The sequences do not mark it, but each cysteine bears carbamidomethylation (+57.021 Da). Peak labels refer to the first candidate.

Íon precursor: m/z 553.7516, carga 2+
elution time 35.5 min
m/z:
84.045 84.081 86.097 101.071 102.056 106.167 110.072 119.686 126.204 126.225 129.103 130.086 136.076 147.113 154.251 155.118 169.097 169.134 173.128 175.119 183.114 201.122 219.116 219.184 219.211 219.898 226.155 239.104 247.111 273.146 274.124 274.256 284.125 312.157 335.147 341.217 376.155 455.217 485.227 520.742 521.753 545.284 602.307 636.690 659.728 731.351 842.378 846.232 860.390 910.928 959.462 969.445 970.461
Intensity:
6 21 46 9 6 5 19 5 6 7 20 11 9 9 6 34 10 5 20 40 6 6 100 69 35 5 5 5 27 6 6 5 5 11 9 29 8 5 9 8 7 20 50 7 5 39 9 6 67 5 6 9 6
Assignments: y1 (175.12) | y2 (335.15) | y4 (545.28) | y4++ (273.15) | y5 (602.31) | y6 (731.35) | y7 (860.39) | y8 (959.46) | b2 (247.11) | b3 (376.16) | y7-H2O (842.38) | b2-CH4SO (183.11) | b3-CH4SO (312.16) | a2 (219.12) | prec-CH4SO++ (521.75) | internal IC (274.12) | internal EGP (284.13) | immonium E-H2O (84.05) | immonium L/I (86.10) | immonium E (102.06)
Suggested sequence: M[Oxidation]VEEGPICR
How sure: 99%
Molecular formula: C44H75N13O16S2 | Calculated monoisotopic mass: 1105.4896 Da | Cleavages seen: 7 of 8 | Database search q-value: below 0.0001 | Source protein: Phenylalanine--tRNA ligase alpha subunit (alpha-PheRS, Q9W3J5) | Position in protein: 486-494 | Protein's organism: Drosophila melanogaster | Order not fixed by the main ion series: P6-I7

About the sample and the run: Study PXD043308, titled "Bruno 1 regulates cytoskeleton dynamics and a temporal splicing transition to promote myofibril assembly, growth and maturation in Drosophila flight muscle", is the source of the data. The origin of the sample is Drosophila melanogaster. Sample details: material: flight muscle. Proteolysis: trypsin. Mass spectrometer Q Exactive HF, fragmentation HCD.